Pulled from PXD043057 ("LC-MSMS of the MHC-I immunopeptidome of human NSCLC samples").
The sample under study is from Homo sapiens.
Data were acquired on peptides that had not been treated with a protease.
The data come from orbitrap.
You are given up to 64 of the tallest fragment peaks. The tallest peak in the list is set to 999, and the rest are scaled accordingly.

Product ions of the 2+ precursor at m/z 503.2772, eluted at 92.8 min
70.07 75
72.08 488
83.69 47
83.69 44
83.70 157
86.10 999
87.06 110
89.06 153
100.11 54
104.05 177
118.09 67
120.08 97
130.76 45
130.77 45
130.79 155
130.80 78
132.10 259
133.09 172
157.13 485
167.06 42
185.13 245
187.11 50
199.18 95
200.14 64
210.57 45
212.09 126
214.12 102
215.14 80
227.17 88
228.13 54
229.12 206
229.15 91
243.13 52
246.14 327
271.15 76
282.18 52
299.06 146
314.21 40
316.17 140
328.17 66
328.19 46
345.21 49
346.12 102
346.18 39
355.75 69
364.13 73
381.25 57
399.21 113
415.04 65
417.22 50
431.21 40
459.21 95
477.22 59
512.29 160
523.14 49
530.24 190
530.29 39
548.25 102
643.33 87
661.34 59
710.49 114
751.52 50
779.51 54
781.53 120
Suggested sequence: ALMMTIVNL
Probability: 99%
Other possibilities: none
Modifications: none
Formula: C44H80N10O12S2
Precursor error: -0.0 ppm
Explained intensity: 59%
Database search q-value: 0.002
Source protein: DNA topoisomerase 2-beta (TOP2B, Q02880)
Protein positions: 784-792
Species: Homo sapiens
Observed mass: 1004.540 Da
Order not fixed by the main ion series: A1-L2, M4-T5
Fragment matches:
70.07 75 unassigned
72.08 488 Imm-V
83.69 47 unassigned
83.69 44 unassigned
83.70 157 unassigned
86.10 999 Imm-L/I
87.06 110 Imm-N
89.06 153 unassigned
100.11 54 unassigned
104.05 177 Imm-M
118.09 67 unassigned
120.08 97 unassigned
130.76 45 unassigned
130.77 45 unassigned
130.79 155 unassigned
130.80 78 unassigned
132.10 259 y1
133.09 172 unassigned
157.13 485 a2
167.06 42 unassigned
185.13 245 b2
187.11 50 unassigned
199.18 95 unassigned
200.14 64 unassigned
210.57 45 unassigned
212.09 126 unassigned
214.12 102 internal-VN
215.14 80 internal-TI
227.17 88 unassigned
228.13 54 y2-H2O
229.12 206 y2-NH3
229.15 91 unassigned
243.13 52 unassigned
246.14 327 y2
271.15 76 unassigned
282.18 52 unassigned
299.06 146 unassigned
314.21 40 internal-TIV
316.17 140 b3
328.17 66 internal-MTI-H2O
328.19 46 y3-NH3
345.21 49 y3
346.12 102 internal-MMT-H2O
346.18 39 internal-MTI
355.75 69 unassigned
364.13 73 internal-MMT
381.25 57 unassigned
399.21 113 unassigned
415.04 65 unassigned
417.22 50 unassigned
431.21 40 unassigned
459.21 95 unassigned
477.22 59 internal-LMMT
512.29 160 unassigned
523.14 49 unassigned
530.24 190 b5-H2O
530.29 39 unassigned
548.25 102 b5
643.33 87 b6-H2O
661.34 59 b6
710.49 114 unassigned
751.52 50 unassigned
779.51 54 unassigned
781.53 120 unassigned